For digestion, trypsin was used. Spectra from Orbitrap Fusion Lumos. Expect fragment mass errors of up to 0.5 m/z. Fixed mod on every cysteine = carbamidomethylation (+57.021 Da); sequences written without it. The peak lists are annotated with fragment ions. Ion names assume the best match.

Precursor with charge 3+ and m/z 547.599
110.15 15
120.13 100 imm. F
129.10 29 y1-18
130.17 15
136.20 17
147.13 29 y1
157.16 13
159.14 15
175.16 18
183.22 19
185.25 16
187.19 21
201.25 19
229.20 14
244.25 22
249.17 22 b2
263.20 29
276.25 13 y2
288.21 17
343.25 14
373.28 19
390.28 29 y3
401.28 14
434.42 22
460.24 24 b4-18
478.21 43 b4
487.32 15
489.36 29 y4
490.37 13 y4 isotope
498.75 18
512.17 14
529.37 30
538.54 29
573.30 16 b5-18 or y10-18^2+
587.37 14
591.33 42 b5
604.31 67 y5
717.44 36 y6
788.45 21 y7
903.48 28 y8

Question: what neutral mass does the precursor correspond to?
It is 1639.775 Da, since (m/z − 1.00728) × 3 gives that value.

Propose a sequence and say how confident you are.
TM[Oxidation]TQIFDALDVNEK
Estimated confidence: 0.99
Other possibilities: n/a

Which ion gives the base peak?
It is imm. F at m/z 120.13: the immonium ion of phenylalanine.

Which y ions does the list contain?
y1, y2, y3, y4, y5, y6, y7 and y8.

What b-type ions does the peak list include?
b2, b4 and b5.

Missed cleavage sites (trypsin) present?
None.